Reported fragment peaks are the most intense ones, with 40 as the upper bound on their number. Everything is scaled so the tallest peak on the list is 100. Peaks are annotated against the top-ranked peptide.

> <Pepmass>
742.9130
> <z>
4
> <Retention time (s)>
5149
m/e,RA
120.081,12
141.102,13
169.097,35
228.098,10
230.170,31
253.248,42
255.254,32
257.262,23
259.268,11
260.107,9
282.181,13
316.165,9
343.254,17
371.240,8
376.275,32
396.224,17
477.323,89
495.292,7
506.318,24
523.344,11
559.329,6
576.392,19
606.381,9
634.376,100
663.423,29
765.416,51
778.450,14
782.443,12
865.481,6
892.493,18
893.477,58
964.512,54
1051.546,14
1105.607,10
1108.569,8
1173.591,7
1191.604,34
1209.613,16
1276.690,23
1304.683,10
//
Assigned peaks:
- b3, 634.376
- y2, 477.323
- b5, 893.477
- b6, 964.512
- b4, 765.416
- int(PA), 169.097
- b9-H2O, 1191.604
- y1, 376.275
- intact tag, 230.170
- y4, 663.423
- b2, 506.318
- y3, 576.392
- y6, 892.493
- int(PAIN), 396.224
- b1, 343.254
- b9, 1209.613
- y5, 778.450
- b7, 1051.546
- int(PAI), 282.181
- int(PA-CO), 141.102
- F immonium, 120.081
- b10-H2O, 1304.683
- y8, 1105.607
- int(FPA), 316.165
- a3, 606.381
- int(QM), 260.107
- b8, 1108.569
- int(PAINV), 495.292
- a5, 865.481
Ranking:
1. [TMT6plex]-LYQMQASGTLLFPAINVNDSVTK[TMT6plex] - 99%
PTMs: a TMT 6/10/11-plex tag on the N-terminus and a TMT 6/10/11-plex tag on K23
Formula: C128[13C]8H220N30[15N]2O39S
Bonds covered: 16 of 22
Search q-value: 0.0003
Stretches of unproven order: L10-I15, N16-V17

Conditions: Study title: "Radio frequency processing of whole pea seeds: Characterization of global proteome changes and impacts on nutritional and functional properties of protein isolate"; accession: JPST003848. Material from Lathyrus oleraceus subsp. oleraceus was analysed. Sample conditions: material: seed protein isolate. Enzyme: trypsin. Data acquired on Q Exactive.